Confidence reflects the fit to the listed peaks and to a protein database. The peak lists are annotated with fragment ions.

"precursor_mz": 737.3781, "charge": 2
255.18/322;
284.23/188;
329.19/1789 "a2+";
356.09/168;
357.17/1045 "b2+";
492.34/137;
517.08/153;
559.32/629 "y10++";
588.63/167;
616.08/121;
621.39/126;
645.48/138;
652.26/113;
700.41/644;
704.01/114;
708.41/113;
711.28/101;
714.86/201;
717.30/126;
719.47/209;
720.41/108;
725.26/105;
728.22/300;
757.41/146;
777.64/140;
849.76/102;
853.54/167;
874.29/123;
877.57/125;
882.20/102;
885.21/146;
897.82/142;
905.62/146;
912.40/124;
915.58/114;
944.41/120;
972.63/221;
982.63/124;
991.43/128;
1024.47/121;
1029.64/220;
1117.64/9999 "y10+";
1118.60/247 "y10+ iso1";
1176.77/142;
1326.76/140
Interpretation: (+57.02)-WLPDGQVEFLGR (confidence 85%); alternatively other (confidence 15%)
Mods: carbamidomethylation on the N-terminus
Theoretical neutral mass: 1472.7412 Da
Explained intensity: 68%
Backbone bonds with an ion: 1 of 11
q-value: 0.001
Precursor neutral mass: 1472.742 Da
Order not shown by the fragments: W1-L2, P3-R12

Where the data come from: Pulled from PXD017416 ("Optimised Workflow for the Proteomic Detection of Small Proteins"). The sample was sourced from Bacillus subtilis subsp. subtilis str. 168. It compares small protein enrichment on small-pore solid phase material, alternative proteases to trypsin (Lys-C, Arg-C, chymotrypsin) and a proteogenomic search database, and applies the protocol to cells grown under 14 conditions. Recorded for this sample: strain: 168 trp+; material: cells; extract: trypsin digest; method: LTQ Orbitrap Elite, CID. Proteins were digested with trypsin. Dissociation method: CID. Expect fragment mass errors of up to 0.5 m/z.